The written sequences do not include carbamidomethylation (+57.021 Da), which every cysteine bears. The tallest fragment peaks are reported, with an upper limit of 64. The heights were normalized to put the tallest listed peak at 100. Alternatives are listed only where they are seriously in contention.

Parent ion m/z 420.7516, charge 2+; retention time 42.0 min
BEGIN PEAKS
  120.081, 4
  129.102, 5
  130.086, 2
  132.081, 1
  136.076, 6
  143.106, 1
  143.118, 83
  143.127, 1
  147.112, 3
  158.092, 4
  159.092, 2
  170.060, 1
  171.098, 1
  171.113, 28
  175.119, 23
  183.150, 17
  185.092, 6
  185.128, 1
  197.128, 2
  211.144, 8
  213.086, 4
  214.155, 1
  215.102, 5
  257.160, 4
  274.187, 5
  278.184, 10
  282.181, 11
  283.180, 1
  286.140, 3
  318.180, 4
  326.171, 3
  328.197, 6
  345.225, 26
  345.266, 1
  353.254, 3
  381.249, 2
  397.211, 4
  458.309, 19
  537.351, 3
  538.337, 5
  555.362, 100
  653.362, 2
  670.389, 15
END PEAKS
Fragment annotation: 175.12 [y1], 274.19 [y2], 345.23 [y3], 458.31 [y4], 555.36 [y5], 278.18 [y5^2], 670.39 [y6], 171.11 [b2], 286.14 [b3], 158.09 [y1-NH3], 257.16 [y2-NH3], 328.20 [y3-NH3], 538.34 [y5-NH3], 653.36 [y6-NH3], 143.12 [a2], 183.15 [internal-PI-CO], 185.09 [internal-DP-CO], 185.13 [internal-IA], 211.14 [internal-PI], 213.09 [internal-DP], 215.10 [internal-VD], 282.18 [internal-PIA], 326.17 [internal-DPI], 381.25 [internal-PIAV], 397.21 [internal-DPIA]
Matches:
* AVDPIAVR | 0.99
Mods: none
Chemical formula: C37H65N11O11
Monoisotopic mass: 839.4865 Da
Mass error: +2.5 ppm
Share of listed intensity explained: 90%
Protein match: peptidoglycan glycosyltransferase (TDE_1741, Q73LX1)
Position in protein: 581-588
Species: Treponema denticola
Precursor neutral mass: 839.489 Da
Order taken from the database: A1-V2

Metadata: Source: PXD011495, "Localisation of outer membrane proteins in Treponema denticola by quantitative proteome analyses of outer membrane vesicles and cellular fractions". The sample was taken from Treponema denticola ATCC 35405. SDS-PAGE for 6 min, in-gel trypsin digestion, Orbitrap (Q Exactive) LC-MS/MS, label-free quantification with MaxQuant. Conditions of this sample: strain: ATCC 35405. Enzyme: trypsin. MS2 spectra: HCD, acquired on Q Exactive.